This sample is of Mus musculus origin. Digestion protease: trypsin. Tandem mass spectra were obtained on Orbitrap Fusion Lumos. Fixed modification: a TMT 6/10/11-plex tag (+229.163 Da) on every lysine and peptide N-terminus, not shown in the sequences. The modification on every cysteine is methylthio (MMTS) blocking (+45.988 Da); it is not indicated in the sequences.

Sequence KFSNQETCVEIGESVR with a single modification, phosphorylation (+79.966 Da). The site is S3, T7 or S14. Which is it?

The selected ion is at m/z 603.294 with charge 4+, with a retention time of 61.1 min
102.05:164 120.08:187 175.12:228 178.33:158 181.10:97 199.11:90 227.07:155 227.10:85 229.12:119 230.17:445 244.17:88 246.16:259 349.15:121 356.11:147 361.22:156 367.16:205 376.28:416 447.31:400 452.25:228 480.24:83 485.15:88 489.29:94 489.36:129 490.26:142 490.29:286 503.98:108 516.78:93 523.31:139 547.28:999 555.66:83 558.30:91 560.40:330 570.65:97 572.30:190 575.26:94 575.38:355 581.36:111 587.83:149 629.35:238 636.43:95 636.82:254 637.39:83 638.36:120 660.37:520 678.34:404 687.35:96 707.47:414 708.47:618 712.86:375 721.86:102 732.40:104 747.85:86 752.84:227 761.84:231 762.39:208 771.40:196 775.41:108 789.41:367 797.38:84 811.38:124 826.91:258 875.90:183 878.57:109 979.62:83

Compatible with b5^2 at 572.30 and b6^2 at 636.82: S3. Not compatible: T7. When tested against y5 at 547.28, y6 at 660.37 and y7 at 789.41, the placement at S3 holds and the placement at S14 does not. Site assignment: S3 (KFS(ph)NQETCVEIGESVR).

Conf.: secure
Peak annotations:
- 175.12: y1
- 361.22: y3
- 490.26: y4
- 547.28: y5
- 660.37: y6
- 789.41: y7
- 572.30: b5^2
- 636.82: b6^2
- 687.35: b7^2
- 761.84: b8^2
- 811.38: b9^2
- 875.90: b10^2
- 771.40: y7-H2O
- 523.31: b5-H3PO4^2
- 587.83: b6-H3PO4^2
- 638.36: b7-H3PO4^2
- 678.34: b7-H2O^2
- 712.86: b8-H3PO4^2
- 752.84: b8-H2O^2
- 762.39: b9-H3PO4^2
- 826.91: b10-H3PO4^2
- 229.12: VE internal
- 102.05: E immonium
- 120.08: F immonium
- 230.17: tag ion